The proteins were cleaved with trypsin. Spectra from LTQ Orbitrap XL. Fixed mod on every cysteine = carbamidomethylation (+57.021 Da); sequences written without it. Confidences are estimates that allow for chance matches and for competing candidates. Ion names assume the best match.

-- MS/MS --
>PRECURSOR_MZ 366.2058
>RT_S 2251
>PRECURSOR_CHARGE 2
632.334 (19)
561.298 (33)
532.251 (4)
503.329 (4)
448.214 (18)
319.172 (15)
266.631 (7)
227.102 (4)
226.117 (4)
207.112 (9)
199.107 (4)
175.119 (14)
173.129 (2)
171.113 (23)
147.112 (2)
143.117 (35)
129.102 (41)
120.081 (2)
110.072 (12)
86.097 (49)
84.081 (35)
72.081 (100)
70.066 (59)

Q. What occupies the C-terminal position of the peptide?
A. Arginine (R).

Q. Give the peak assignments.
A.
* 72.08 = imm V
* 86.10 = imm L/I
* 143.12 = a2
* 561.30 = y5
* 171.11 = b2
* 632.33 = y6
* 448.21 = y4
* 319.17 = y3
* 175.12 = y1

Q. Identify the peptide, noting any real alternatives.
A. VALESGR, 0.99

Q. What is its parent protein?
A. Aspartate ammonia-lyase (aspA, Q88C45), residues 436 to 442.

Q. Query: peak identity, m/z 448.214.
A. m/z 448.214: y4, the last 4 residues (ESGR), charge 1+.